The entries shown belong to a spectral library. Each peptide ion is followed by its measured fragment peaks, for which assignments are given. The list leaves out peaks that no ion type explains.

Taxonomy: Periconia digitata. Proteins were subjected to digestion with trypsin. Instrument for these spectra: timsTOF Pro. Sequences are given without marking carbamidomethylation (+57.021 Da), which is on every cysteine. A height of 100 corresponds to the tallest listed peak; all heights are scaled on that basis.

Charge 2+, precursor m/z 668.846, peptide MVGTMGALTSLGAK
1106.580   100.0 [y12]
817.472   82.7 [y9]
948.507   54.6 [y10]
689.411   25.6 [y7]
1187.632   25.0 [y13-18]
760.450   23.0 [y8]
576.333   20.5 [y6]
1049.564   12.4 [y11]
743.355   8.9 [b8-18]
1088.562   7.5 [y12-18]
388.256   6.3 [y4]
544.790   5.6 [y12-18(2+)]
525.296   5.2 [y11(2+)]
520.220   4.8 [b5]
288.137   3.6 [b3]
630.271   2.8 [b7-18]
Posterior probability: 99%

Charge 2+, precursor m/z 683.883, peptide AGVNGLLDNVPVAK
855.488   100.0 [y8]
1366.759   66.6 [precursor]
742.405   65.1 [y7]
414.265   49.6 [y4]
1139.639   48.2 [y11]
1025.592   44.5 [y10]
953.499   26.1 [b10]
968.571   24.6 [y9]
627.372   19.5 [y6]
495.253   11.5 [b6-17]
936.470   9.8 [b10-17]
674.876   9.6 [precursor-18(2+)]
512.278   9.4 [b6]
837.406   8.1 [b9-17]
740.387   6.8 [b8]
342.176   6.8 [b4]
1221.683   6.7 [y12-17]
625.359   5.8 [b7]
399.196   5.1 [b5]
382.170   5.0 [b5-17]
925.508   3.9 [a10]
723.359   3.9 [b8-17]
Posterior probability: 99%

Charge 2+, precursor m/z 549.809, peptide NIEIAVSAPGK
871.483   100.0 [y9]
742.441   43.2 [y8]
629.357   36.4 [y7]
558.321   14.2 [y6]
301.185   10.4 [y3]
357.173   8.6 [b3]
459.250   7.9 [y5]
853.477   7.4 [y9-18]
372.219   4.4 [y4]
470.255   3.7 [b4]
228.130   3.2 [b2]
540.809   3.2 [precursor-18(2+)]
Posterior probability: 99%